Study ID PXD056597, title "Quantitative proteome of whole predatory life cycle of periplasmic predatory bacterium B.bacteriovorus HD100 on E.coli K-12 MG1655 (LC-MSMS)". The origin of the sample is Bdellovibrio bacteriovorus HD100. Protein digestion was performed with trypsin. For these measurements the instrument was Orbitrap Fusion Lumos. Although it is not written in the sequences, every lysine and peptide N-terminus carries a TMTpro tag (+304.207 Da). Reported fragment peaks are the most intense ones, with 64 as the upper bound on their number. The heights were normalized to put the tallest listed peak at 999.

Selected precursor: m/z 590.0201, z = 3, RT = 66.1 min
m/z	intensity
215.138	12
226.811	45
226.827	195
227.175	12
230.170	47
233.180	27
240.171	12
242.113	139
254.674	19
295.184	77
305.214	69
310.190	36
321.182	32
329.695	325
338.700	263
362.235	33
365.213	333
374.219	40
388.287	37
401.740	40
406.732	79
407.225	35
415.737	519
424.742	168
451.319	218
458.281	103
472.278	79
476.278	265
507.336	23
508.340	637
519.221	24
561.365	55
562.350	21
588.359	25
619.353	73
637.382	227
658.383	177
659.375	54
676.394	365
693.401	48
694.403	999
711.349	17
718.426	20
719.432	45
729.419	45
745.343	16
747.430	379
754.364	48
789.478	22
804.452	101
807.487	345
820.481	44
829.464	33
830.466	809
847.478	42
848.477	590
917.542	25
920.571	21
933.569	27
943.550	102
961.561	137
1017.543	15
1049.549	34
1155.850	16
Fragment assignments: 451.32 -> y_1 | 508.34 -> y_2 | 254.67 -> y_2(2+) | 637.38 -> y_3 | 694.40 -> y_4 | 807.49 -> y_5 | 920.57 -> y_6 | 362.24 -> b_1 | 476.28 -> b_2 | 676.39 -> b_4 | 747.43 -> b_5 | 848.48 -> b_6 | 961.56 -> b_7 | 310.19 -> y_3-H2O(2+) | 338.70 -> y_4-H2O(2+) | 789.48 -> y_5-H2O | 658.38 -> b_4-H2O | 729.42 -> b_5-H2O | 830.47 -> b_6-H2O | 943.55 -> b_7-H2O | 561.37 -> a_3 | 719.43 -> a_5 | 820.48 -> a_6 | 933.57 -> a_7 | 215.14 -> int TI | 227.18 -> int II | 305.21 -> whole tag
What it could be:
1. GNLSATIIGEGK (99%)
Chemical formula: C65[13C]14H136N16[15N]4O24; Calculated mass: 1767.0387 Da; Explained intensity: 67%; Bonds covered: 10 of 11; Protein: Uncharacterized protein (Bd1399, Q6MN62); Position in protein: 156-167; Measured neutral mass: 1767.038 Da; Residues whose order the peaks leave open: L3-S4